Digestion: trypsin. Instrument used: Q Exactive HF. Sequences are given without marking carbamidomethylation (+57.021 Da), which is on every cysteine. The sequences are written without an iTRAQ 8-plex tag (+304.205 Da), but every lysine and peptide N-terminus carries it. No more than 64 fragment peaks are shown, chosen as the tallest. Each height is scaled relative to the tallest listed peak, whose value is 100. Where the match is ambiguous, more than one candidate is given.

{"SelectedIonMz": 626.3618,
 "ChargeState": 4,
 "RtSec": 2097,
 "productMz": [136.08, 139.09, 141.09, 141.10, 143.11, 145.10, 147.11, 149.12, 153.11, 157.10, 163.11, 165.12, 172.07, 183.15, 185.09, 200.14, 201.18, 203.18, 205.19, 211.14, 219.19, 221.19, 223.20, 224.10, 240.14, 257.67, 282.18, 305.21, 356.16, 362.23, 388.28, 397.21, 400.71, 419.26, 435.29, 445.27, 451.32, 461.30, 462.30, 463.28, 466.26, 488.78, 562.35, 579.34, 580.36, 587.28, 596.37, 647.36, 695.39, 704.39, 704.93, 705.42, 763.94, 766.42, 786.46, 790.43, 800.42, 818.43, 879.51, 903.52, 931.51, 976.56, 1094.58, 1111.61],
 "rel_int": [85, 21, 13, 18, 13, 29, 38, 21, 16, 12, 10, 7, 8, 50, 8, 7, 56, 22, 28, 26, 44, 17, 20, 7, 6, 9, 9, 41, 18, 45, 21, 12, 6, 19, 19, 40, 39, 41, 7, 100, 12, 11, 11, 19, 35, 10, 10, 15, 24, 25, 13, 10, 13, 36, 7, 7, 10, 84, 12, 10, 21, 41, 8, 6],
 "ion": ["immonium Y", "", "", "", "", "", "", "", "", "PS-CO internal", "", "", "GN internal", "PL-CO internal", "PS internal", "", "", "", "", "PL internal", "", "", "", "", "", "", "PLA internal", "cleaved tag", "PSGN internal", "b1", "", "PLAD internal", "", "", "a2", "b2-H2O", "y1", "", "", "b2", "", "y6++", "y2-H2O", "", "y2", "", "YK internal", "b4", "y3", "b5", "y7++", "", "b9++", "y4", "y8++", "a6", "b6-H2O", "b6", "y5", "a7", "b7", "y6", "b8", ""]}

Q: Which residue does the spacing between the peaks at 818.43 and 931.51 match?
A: With a residue mass of 113.08, leucine or isoleucine (L/I) matches the gap of 113.08.

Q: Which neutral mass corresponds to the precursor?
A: The calculation (m/z − 1.00728) × 4 returns 2501.418 Da.

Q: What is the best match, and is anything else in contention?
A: GTPSGNLYKPLADEK, high